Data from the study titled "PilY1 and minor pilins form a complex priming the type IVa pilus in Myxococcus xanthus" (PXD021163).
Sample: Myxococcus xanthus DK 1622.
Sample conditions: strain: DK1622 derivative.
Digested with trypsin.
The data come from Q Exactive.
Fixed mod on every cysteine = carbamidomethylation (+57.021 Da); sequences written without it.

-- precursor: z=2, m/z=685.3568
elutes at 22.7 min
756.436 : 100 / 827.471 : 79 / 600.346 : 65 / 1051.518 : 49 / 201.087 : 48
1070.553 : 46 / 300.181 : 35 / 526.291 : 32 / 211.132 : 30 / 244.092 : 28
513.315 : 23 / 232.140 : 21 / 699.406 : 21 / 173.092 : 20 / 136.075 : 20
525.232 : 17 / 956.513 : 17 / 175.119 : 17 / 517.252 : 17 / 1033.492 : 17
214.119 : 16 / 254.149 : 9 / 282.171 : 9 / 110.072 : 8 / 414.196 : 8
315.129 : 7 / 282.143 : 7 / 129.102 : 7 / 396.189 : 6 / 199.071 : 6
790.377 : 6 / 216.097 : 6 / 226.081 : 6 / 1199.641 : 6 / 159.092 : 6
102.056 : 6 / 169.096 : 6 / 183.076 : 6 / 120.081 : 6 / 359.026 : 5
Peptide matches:
* EAVNEAGVSPALGR (confidence 0.99)
Calculated mass: 1368.6997 Da
Mass error: -0.5 ppm
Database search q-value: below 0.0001
Protein: Amidohydrolase 3 domain-containing protein (MXAN_2223, Q1DA79)
Protein positions: 555-568
Order not shown by the fragments: E1-A2, P10-L12
Labelled peaks:
756.436 : 100 y8 / 827.471 : 79 y9 / 600.346 : 65 y6 / 1051.518 : 49 ? / 201.087 : 48 b2
1070.553 : 46 y11 / 300.181 : 35 ? / 526.291 : 32 ? / 211.132 : 30 ? / 244.092 : 28 internal NE
513.315 : 23 y5 / 232.140 : 21 y2 / 699.406 : 21 y7 / 173.092 : 20 a2 / 136.075 : 20 ?
525.232 : 17 b5-H2O / 956.513 : 17 y10 / 175.119 : 17 y1 / 517.252 : 17 ? / 1033.492 : 17 ?
214.119 : 16 internal VN / 254.149 : 9 ? / 282.171 : 9 ? / 110.072 : 8 ? / 414.196 : 8 b4
315.129 : 7 internal NEA / 282.143 : 7 b3-H2O / 129.102 : 7 ? / 396.189 : 6 b4-H2O / 199.071 : 6 ?
790.377 : 6 ? / 216.097 : 6 internal NE-CO / 226.081 : 6 internal NE-H2O / 1199.641 : 6 ? / 159.092 : 6 ?
102.056 : 6 a1 / 169.096 : 6 internal PA / 183.076 : 6 b2-H2O / 120.081 : 6 ? / 359.026 : 5 ?